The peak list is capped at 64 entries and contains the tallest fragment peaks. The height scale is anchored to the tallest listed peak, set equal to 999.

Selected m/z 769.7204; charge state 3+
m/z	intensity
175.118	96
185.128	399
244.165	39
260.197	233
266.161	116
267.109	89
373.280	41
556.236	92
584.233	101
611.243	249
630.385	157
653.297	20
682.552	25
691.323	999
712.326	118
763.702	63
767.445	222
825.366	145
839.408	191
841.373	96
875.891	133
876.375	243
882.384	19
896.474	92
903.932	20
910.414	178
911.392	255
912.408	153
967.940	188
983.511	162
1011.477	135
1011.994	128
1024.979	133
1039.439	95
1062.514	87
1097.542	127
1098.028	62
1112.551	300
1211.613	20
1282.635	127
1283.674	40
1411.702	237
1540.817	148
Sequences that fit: {"LATTDEHKEAVESEHQEILK": "99%"}
Calculated mass: 2306.1390 Da; Error: +0.2 ppm; Explained intensity: 36%; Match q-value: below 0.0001; Neutral mass: 2306.139 Da; Order not shown by the fragments: T4-K8, E9-A10, Q16-E17, L19-K20
Annotation:
- 260.197: y2
- 373.280: y3
- 630.385: y5
- 767.445: y6
- 896.474: y7
- 983.511: y8
- 1112.551: y9
- 1211.613: y10
- 1411.702: y12
- 1011.477: y17²⁺
- 1097.542: y19²⁺
- 185.128: b2
- 967.940: b17²⁺
- 763.702: prec-H2O³⁺

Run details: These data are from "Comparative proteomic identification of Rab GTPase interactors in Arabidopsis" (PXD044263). The sample derives from Arabidopsis thaliana. The sample: strain: Col-0; material: roots; treatment: naphthyl acetic acid; dose: 5 µM; time: 3 days after treatment (17 days growth); medium: 0.3x Murashige and Skoog, 1% sucrose, liquid; extract: anti-GFP co-immunoprecipitation of crosslinked microsomes. The proteins were cleaved with trypsin. Data were collected on Q Exactive.